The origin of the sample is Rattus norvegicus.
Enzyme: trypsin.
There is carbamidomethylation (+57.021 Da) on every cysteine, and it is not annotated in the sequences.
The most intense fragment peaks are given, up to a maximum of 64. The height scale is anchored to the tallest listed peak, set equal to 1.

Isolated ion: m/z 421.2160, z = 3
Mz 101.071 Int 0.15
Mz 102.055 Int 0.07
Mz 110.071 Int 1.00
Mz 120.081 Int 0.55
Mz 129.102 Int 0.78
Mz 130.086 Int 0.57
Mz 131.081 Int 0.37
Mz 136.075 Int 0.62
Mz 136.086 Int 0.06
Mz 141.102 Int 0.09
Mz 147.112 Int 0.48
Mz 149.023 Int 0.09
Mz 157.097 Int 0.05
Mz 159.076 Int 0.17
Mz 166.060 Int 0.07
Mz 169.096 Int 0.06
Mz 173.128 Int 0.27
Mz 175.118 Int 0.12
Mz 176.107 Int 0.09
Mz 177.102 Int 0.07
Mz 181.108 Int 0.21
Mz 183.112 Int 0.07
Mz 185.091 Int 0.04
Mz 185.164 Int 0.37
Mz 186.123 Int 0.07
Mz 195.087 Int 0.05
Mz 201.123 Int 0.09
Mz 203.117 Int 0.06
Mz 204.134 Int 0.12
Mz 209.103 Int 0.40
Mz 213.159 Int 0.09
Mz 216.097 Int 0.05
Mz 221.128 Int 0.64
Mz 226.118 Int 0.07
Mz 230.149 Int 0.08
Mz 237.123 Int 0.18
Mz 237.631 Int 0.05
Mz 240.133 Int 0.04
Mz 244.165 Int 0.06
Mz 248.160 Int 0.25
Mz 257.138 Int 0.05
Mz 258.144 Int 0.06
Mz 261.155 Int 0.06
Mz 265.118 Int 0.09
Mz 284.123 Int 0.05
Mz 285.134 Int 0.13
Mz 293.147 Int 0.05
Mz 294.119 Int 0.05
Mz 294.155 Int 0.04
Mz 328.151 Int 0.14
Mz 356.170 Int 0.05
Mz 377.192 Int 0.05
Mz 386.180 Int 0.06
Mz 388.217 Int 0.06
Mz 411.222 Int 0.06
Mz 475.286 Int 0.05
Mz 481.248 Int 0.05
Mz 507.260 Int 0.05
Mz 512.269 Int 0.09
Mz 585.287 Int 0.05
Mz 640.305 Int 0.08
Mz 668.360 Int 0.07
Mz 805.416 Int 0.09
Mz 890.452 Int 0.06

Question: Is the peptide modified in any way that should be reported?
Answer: No, none to report.

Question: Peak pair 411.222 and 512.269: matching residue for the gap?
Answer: The spacing comes out at 101.047. That corresponds to threonine (T), residue mass 101.048.

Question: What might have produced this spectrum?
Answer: TFHAHGVTYTK
Probability correct: 99%

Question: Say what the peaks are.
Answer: 110.071 [immonium H] | 129.102 [y1-H2O] | 221.128 [a2] | 136.075 [immonium Y] | 130.086 [y1-NH3] | 120.081 [immonium F] | 147.112 [y1] | 209.103 [internal HA] | 173.128 [internal VT-CO] | 248.160 [y2] | 181.108 [internal HA-CO] | 237.123 [internal TY-CO] | 285.134 [internal FH] | 805.416 [y7] | 265.118 [internal TY] | 512.269 [y4] | 201.123 [internal VT] | 230.149 [y2-H2O] | 668.360 [y6] | 183.112 [internal VT-H2O] | 411.222 [y3] | 258.144 [internal GVT] | 386.180 [b3] | 195.087 [internal HG] | 157.097 [internal GV] | 507.260 [y9^2] | 257.138 [internal FH-CO] | 356.170 [internal FHA] | 240.133 [internal GVT-H2O] | 294.155 [internal HGV]

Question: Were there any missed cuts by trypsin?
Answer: It has none.

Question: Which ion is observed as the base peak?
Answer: m/z 110.071 is due to immonium H, that is, the immonium ion of histidine.

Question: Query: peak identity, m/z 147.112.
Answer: Ion y1 is the peak at m/z 147.112: the last residue (K), charge 1+.